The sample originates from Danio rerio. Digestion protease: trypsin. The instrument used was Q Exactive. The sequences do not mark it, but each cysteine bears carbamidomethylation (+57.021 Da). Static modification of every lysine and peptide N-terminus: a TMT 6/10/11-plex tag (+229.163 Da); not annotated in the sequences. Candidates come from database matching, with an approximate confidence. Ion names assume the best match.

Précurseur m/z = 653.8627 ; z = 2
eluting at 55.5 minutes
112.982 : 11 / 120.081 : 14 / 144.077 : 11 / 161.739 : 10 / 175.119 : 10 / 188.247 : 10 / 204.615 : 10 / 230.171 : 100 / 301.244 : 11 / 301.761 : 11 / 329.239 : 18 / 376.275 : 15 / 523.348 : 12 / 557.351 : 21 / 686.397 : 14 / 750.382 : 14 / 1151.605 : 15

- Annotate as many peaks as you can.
  175.119: y1 +R; 750.382: y6; 329.239: b1 +V; 557.351: b3 +LD; 686.397: b4 +E; 301.244: a1; 230.171: cleaved tag

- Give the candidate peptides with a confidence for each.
  VLDELTMTR
Match confidence: confident, 99%

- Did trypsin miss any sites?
  No.

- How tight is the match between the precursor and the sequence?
  theoretical_mz=653.8655; error=-4.3 ppm.

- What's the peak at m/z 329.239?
  Peak m/z 329.239 -> b1: the first residue (V), charge 1+.